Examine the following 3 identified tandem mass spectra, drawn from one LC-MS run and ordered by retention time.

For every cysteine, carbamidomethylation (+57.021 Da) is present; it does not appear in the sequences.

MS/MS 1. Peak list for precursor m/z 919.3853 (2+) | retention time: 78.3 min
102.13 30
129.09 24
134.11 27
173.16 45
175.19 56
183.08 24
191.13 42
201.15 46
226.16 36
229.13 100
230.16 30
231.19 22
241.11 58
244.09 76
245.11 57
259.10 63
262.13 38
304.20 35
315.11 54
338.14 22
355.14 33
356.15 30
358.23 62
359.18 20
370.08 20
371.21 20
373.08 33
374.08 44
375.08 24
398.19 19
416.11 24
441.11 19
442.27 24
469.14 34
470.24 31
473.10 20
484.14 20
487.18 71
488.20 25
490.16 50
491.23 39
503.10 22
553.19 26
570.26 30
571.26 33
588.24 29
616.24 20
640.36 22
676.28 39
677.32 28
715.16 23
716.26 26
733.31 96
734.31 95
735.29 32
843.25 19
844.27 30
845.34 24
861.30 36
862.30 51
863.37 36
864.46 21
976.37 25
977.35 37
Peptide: TAENATSGETLEENEAGD (prob. 90%)
Error: +3.4 ppm
Measured neutral mass: 1836.756 Da
Interpreted peaks: 134.11 -> y1, 173.16 -> b2, 191.13 -> y2, 262.13 -> y3, 398.19 -> b4-H2O, 416.11 -> b4, 469.14 -> b5-H2O, 487.18 -> b5, 488.20 -> b5 13C, 570.26 -> b6-H2O, 571.26 -> b6-NH3, 588.24 -> b6, 616.24 -> y6-H2O, 715.16 -> b8-NH3, 843.25 -> b9-H2O, 844.27 -> b9-NH3, 861.30 -> b9, 977.35 -> y9

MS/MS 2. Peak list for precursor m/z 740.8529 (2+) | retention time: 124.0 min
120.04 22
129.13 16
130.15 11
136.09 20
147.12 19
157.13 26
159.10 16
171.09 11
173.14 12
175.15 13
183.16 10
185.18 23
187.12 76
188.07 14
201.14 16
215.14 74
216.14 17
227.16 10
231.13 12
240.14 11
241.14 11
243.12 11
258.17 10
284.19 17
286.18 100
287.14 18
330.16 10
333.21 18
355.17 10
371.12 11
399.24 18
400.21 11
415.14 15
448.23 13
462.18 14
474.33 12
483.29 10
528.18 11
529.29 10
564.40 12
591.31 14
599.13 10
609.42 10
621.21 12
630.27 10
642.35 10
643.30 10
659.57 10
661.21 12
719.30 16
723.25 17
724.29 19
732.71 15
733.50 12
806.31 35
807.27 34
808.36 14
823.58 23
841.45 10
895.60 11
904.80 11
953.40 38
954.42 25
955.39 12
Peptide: DVAIEFSQEEWK (prob. 99%)
Error: +2.1 ppm
Measured neutral mass: 1479.691 Da
Interpreted peaks: 120.04 -> immonium F, 129.13 -> y1-H2O, 147.12 -> y1, 159.10 -> immonium W, 187.12 -> a2, 215.14 -> b2, 258.17 -> a3, 286.18 -> b3, 333.21 -> y2, 399.24 -> b4, 462.18 -> y3, 528.18 -> b5, 591.31 -> y4, 719.30 -> y5, 806.31 -> y6, 953.40 -> y7, 954.42 -> y7 13C

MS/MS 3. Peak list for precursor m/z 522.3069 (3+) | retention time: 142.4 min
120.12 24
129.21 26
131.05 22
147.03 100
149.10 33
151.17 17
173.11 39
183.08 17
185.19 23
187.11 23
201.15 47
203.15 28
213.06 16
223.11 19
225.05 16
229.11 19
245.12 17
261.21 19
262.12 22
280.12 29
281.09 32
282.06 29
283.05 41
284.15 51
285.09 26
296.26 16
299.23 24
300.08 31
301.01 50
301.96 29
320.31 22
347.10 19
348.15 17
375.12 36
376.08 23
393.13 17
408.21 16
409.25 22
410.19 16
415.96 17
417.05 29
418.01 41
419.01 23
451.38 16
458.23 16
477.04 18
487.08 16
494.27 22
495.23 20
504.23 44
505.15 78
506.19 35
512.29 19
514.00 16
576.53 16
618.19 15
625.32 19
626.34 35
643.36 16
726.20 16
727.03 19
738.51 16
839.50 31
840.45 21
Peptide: ISIVEALTLLNNHK (prob. 99%)
Error: +0.3 ppm
Measured neutral mass: 1563.899 Da
Interpreted peaks: 147.03 -> y1, 173.11 -> a2, 183.08 -> b2-H2O, 201.15 -> b2, 284.15 -> y2, 296.26 -> b3-H2O, 418.01 -> y11 3+, 477.04 -> y8 2+, 494.27 -> y4-H2O, 512.29 -> y4, 625.32 -> y5, 626.34 -> y11 2+, 738.51 -> y6, 839.50 -> y7, 840.45 -> y7 13C

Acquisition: Protease for the digest: trypsin. Fragmented by HCD. Fragment m/z values are accurate only to about 0.5.